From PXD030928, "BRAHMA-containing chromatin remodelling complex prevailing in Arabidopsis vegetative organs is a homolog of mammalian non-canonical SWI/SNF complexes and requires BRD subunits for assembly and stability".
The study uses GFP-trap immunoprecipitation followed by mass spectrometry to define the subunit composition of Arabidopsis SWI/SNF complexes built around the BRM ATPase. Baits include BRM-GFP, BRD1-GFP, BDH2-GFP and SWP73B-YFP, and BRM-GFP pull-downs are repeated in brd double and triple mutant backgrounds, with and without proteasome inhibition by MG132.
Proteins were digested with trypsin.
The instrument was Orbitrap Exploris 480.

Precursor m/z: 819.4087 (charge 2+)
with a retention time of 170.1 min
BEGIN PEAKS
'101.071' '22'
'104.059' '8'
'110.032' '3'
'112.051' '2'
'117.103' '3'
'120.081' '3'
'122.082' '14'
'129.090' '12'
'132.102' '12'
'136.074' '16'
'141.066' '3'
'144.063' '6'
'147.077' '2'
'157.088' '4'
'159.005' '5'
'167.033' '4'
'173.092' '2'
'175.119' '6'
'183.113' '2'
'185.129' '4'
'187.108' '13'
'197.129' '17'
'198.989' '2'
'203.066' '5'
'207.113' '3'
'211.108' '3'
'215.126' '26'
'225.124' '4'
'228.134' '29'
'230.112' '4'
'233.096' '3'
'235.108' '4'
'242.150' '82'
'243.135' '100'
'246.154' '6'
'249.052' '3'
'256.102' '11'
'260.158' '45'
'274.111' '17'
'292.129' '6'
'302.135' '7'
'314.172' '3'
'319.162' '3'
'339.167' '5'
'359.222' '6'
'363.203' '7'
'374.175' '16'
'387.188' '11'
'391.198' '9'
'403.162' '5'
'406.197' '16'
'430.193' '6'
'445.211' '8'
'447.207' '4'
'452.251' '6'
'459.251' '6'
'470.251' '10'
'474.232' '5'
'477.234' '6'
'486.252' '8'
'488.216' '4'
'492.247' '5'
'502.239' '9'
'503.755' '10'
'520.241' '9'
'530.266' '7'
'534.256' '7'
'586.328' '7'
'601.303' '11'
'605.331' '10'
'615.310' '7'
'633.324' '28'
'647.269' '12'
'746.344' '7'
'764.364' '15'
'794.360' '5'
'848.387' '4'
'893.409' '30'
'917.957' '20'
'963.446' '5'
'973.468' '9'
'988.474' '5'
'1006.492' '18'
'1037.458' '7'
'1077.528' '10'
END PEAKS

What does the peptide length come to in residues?
15 residues.

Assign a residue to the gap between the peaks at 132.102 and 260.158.
Here the gap is 128.056, a match for glutamine (Q) with its residue mass of 128.059.

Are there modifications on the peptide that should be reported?
No modifications to list.

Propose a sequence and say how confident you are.
LEYAGVMELASDVQL
Confidence: firm

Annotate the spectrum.
m/z 101.071: imm. Q
m/z 132.102: y1
m/z 136.074: imm. Y
m/z 225.124: b2-H2O
m/z 228.134: int AGV
m/z 242.150: y2-H2O
m/z 243.135: b2
m/z 260.158: y2
m/z 292.129: int YAG
m/z 302.135: int SDV
m/z 314.172: int ELA
m/z 374.175: int MEL
m/z 387.188: int LASD
m/z 391.198: int YAGV
m/z 406.197: b3
m/z 430.193: int SDVQ
m/z 445.211: int MELA
m/z 477.234: b4
m/z 534.256: b5
m/z 605.331: a6
m/z 615.310: b6-H2O
m/z 633.324: b6
m/z 764.364: b7
m/z 893.409: b8
m/z 988.474: b9-H2O
m/z 1006.492: b9
m/z 1077.528: b10

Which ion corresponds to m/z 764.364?
m/z 764.364 is identified as b7, representing the first 7 residues (LEYAGVM), charge 1+.